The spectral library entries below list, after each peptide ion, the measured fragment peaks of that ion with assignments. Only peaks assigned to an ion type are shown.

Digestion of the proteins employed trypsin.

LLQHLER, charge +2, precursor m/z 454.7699
-----
(158.092,84) = y1-NH3;
(175.119,748) = y1;
(199.181,861) = a2;
(223.156,72) = internal-HL-CO;
(227.176,189) = b2;
(242.149,99) = internal-LQ;
(251.151,137) = internal-HL;
(266.126,79) = internal-QH;
(277.656,347) = y4++;
(304.162,295) = y2;
(332.680,568) = y5-H2O++;
(333.174,446) = y5-NH3++;
(341.685,62) = y5++;
(379.208,101) = internal-LQH;
(398.228,168) = y6++;
(400.219,57) = y3-NH3;
(417.245,501) = y3;
(492.295,42) = b4;
(537.279,91) = y4-NH3;
(554.305,999) = y4;
(664.353,171) = y5-H2O;
(665.338,365) = y5-NH3;
(682.363,939) = y5;
(778.425,34) = y6-NH3;
(795.447,233) = y6
-----
Conf.: 99%

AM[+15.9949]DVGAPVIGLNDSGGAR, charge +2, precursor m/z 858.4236
-----
(155.081,54) = b2-CH4SO;
(157.097,50) = internal-VG;
(169.133,86) = internal-PV-CO;
(175.119,251) = y1;
(197.129,78) = internal-PV;
(219.080,243) = b2;
(228.134,99) = internal-LN;
(263.070,107) = internal-M[+15.9949]D;
(270.108,75) = b3-CH4SO;
(272.124,53) = internal-DVG;
(303.178,82) = y3;
(334.106,465) = b3;
(343.161,41) = internal-LND;
(362.137,60) = internal-M[+15.9949]DV;
(426.196,34) = b5-CH4SO;
(447.231,314) = y5;
(490.197,61) = b5;
(497.235,173) = b6-CH4SO;
(533.238,57) = a6;
(561.231,86) = b6;
(562.253,55) = y6;
(676.301,81) = y7;
(789.385,44) = y8;
(846.406,326) = y9;
(959.490,215) = y10;
(1058.561,50) = y11;
(1138.589,64) = y12-NH3;
(1155.611,999) = y12;
(1226.646,91) = y13;
(1283.670,380) = y14;
(1382.741,39) = y15;
(1497.763,59) = y16
-----
Conf.: 99%

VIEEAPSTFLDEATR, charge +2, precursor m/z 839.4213
-----
(120.081,73) = immonium F;
(157.097,21) = internal-PS-CO;
(175.119,68) = y1;
(185.092,25) = internal-PS;
(185.165,583) = a2;
(201.087,52) = internal-EA;
(213.160,389) = b2;
(215.139,35) = internal-IE-CO;
(231.098,33) = internal-EE-CO;
(241.081,68) = internal-EE-H2O;
(243.134,132) = internal-IE;
(259.092,183) = internal-EE;
(276.167,19) = y2;
(312.119,104) = internal-EEA-H2O;
(324.192,19) = b3-H2O;
(330.129,191) = internal-EEA;
(342.200,132) = b3;
(347.202,74) = y3;
(372.177,100) = internal-IEE;
(429.199,70) = internal-LDEA;
(433.207,24) = internal-PSTF;
(443.213,59) = internal-IEEA;
(471.249,90) = b4;
(476.246,233) = y4;
(559.781,25) = y10-H2O++;
(568.783,69) = y10++;
(591.272,70) = y5;
(604.300,33) = y11++;
(704.362,76) = y6;
(851.426,88) = y7;
(952.474,75) = y8;
(1039.504,98) = y9;
(1118.552,68) = y10-H2O;
(1136.556,999) = y10;
(1207.596,191) = y11;
(1318.622,34) = y12-H2O;
(1336.636,112) = y12;
(1465.680,129) = y13
-----
Conf.: 99%

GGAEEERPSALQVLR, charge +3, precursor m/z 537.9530
-----
(158.092,161) = a3;
(168.076,89) = b3-H2O;
(175.119,999) = y1;
(186.087,272) = b3;
(271.175,154) = y2-NH3;
(288.203,128) = y2;
(387.271,170) = y3;
(442.271,109) = y8++;
(515.332,195) = y4;
(520.324,176) = y9++;
(584.844,435) = y10++;
(628.416,84) = y5;
(640.358,156) = y11-H2O++;
(649.362,712) = y11++;
(704.879,314) = y12-H2O++;
(713.884,569) = y12++;
(749.403,177) = y13++;
(883.535,271) = y8
-----
Conf.: 99%

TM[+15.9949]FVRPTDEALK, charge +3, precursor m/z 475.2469
-----
(120.081,340) = immonium F;
(129.102,816) = y1-H2O;
(130.086,958) = y1-NH3;
(147.113,999) = y1;
(185.092,466) = b2-CH4SO;
(231.080,67) = b2-H2O;
(249.090,232) = b2;
(260.197,261) = y2;
(331.234,151) = y3;
(403.245,132) = internal-FVR;
(453.912,80) = precursor-CH4SO+++;
(460.278,131) = y4;
(465.259,87) = y8++;
(514.792,181) = y9++;
(588.325,558) = y10++;
(773.404,125) = y7
-----
Conf.: 99%